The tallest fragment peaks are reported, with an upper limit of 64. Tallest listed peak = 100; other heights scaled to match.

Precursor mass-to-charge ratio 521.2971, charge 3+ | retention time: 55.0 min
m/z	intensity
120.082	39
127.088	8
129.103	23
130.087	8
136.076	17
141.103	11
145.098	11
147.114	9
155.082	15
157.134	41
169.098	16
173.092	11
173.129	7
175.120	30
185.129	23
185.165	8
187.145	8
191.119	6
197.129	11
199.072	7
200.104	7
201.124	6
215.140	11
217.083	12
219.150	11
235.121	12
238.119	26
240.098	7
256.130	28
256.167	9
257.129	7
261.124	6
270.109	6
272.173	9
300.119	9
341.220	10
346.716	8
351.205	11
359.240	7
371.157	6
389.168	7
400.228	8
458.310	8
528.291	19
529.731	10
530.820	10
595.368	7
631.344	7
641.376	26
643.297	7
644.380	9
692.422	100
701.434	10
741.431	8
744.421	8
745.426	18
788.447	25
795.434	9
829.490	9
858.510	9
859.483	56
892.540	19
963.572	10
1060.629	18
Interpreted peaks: y1 = 175.120; y3 = 359.240; y4 = 458.310; y5 = 595.368; y6 = 692.422; y6 2+ = 346.716; y8 = 892.540; y9 = 963.572; y10 = 1060.629; y10 2+ = 530.820; b2 = 173.092; b4 = 389.168; b2-H2O = 155.082; b3-H2O = 270.109; b4-H2O = 371.157; a2 = 145.098; int(PAS-H2O) = 238.119; int(PAS) = 256.130
ID: ATDTLPASIPHVIAR
Posterior probability: 99%
Also possible: none found
Precursor error: +4.5 ppm; Share of listed intensity explained: 35%; Protein: Actin-related protein 8 (ACTR8, Q9H981); Protein positions: 63-77; Protein's organism: Homo sapiens; Residues the ladder does not order: A1-T2, D3-T4, S8-I9, I13-A14

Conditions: Source species: Homo sapiens. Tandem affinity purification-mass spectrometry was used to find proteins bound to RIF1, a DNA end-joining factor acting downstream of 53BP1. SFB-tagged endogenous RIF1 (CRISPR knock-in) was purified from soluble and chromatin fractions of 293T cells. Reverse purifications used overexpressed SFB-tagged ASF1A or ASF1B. Sample conditions: strain: HEK293T; material: cells; genotype: SFB tag knock-in at endogenous RIF1 N-terminus; treatment: bait: SFB-RIF1; extract: chromatin fraction, tandem affinity purification. The proteins had been digested by trypsin. The measurements used Q Exactive HF as the mass spectrometer and HCD for fragmentation.